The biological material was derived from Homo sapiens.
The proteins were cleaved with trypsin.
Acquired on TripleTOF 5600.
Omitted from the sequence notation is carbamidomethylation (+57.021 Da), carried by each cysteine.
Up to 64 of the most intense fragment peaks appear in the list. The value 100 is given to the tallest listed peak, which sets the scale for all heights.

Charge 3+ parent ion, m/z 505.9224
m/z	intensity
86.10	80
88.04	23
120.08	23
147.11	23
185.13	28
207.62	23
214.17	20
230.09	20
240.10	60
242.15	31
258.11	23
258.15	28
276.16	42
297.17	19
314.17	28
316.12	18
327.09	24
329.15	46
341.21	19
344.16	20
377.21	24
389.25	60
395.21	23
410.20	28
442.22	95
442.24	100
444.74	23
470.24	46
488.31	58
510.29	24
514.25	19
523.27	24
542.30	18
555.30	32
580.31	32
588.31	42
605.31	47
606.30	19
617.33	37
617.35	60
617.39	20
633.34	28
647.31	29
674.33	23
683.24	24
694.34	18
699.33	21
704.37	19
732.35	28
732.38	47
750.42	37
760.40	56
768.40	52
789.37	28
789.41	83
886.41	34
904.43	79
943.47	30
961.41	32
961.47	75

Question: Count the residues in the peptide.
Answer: Length: 14 residues.

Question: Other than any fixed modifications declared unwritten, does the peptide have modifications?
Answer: No, none to report.

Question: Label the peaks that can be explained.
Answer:
| m/z | ion |
|---|---|
| 147.11 | y1 +K |
| 276.16 | y2 +E |
| 488.31 | y4 +VI |
| 617.35 | y5 +E |
| 732.38 | y6 +D |
| 789.41 | y7 +G |
| 904.43 | y8 +D |
| 961.47 | y9 +G |
| 185.13 | b2 +IA |
| 314.17 | b3 +E |
| 555.30 | b5 +QL |
| 886.41 | y8-H2O |
| 86.10 | imm. L/I |

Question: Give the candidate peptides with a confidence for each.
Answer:
1) IAEQLGDGDEVIEK (prob. 99%)

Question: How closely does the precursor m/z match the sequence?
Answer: Error -0.7 ppm vs. calculated m/z 505.9227.

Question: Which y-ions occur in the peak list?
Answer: y1, y2, y4, y5, y6, y7, y8 and y9.

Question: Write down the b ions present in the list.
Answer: b2, b3 and b5.